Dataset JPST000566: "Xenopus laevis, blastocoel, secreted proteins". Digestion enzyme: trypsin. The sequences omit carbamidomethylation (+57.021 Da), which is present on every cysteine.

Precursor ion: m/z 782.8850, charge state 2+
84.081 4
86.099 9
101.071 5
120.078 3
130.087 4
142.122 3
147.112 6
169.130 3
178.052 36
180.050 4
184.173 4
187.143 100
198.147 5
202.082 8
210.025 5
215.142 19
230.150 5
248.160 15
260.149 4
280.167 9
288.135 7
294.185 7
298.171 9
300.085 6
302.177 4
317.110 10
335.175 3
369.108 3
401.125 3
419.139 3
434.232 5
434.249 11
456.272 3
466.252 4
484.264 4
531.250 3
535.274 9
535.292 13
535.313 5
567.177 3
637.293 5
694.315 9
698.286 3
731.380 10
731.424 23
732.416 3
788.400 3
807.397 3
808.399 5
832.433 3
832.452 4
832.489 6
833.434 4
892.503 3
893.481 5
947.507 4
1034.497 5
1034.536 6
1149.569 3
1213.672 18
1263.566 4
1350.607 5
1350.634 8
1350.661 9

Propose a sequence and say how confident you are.
TISNDSDTPVTWTK (confident)

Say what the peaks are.
84.081 imm K-NH3, 86.099 imm L/I, 130.087 y1-NH3, 147.112 y1, 187.143 a2, 202.082 int(SN), 215.142 b2, 230.150 y2-H2O, 248.160 y2, 288.135 int(TW), 302.177 b3, 317.110 int(SND), 419.139 int(DSDT), 434.232 y3, 484.264 int(PVTW), 531.250 b5, 535.292 y4, 731.424 y6, 732.416 y6 isotope, 832.452 y7, 947.507 y8, 1034.497 y9, 1149.569 y10, 1263.566 y11, 1350.607 y12

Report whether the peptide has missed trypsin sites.
There are none.

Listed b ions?
b2, b3 and b5.

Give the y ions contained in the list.
y1, y2, y3, y4, y6, y7, y8, y9, y10, y11 and y12.